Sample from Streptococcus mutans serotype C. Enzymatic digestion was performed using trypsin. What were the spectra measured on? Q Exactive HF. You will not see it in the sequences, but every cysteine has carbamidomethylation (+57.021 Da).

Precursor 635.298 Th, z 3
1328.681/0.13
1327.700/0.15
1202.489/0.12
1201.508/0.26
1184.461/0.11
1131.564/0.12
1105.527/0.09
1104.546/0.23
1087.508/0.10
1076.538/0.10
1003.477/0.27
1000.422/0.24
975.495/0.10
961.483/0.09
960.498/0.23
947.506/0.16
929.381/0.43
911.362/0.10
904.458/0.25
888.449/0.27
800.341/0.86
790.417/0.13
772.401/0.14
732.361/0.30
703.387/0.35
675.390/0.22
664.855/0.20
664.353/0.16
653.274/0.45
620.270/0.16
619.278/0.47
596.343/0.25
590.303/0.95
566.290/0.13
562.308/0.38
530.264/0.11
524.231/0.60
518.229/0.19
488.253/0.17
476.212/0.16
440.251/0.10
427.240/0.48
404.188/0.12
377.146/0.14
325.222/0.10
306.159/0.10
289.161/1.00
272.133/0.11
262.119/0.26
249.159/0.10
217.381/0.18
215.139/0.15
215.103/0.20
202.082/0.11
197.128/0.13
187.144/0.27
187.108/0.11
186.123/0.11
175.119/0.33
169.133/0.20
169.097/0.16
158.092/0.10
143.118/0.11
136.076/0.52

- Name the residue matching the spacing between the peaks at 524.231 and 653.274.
  The two peaks differ by 129.043; this matches glutamate (E), residue mass 129.043.

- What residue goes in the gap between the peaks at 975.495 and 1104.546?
  The residue mass of glutamate (E) is 129.043, which matches the gap of 129.051.

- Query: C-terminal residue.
  Arginine (R)

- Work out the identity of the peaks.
  175.119 is y1 +R; 306.159 is y2 +M; 524.231 is y4 +SM; 653.274 is y5 +E; 800.341 is y6 +F; 929.381 is y7 +E; 1000.422 is y8 +A; 427.240 is b4; 590.303 is b5 +Y; 703.387 is b6 +I; 790.417 is b7 +S; 904.458 is b8 +N; 975.495 is b9 +A; 488.253 is b9^2; 1104.546 is b10 +E; 158.092 is y1-NH3; 1184.461 is y10-NH3; 772.401 is b7-H2O; 1087.508 is b10-NH3; 562.308 is a5; 675.390 is a6; 947.506 is a9; 202.082 is int(SN); 136.076 is imm Y

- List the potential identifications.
  RAAQYISNAEFESMMR (99%)

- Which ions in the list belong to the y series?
  y1, y2, y4, y5, y6, y7 and y8.

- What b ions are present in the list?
  b4, b5, b6, b7, b8, b9 and b10.

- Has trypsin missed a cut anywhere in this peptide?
  The count is 1, after R1.

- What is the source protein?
  Rhodanese-like domain-containing protein (IGS65_005215, A0AAX1JZH3), residues 28 to 43.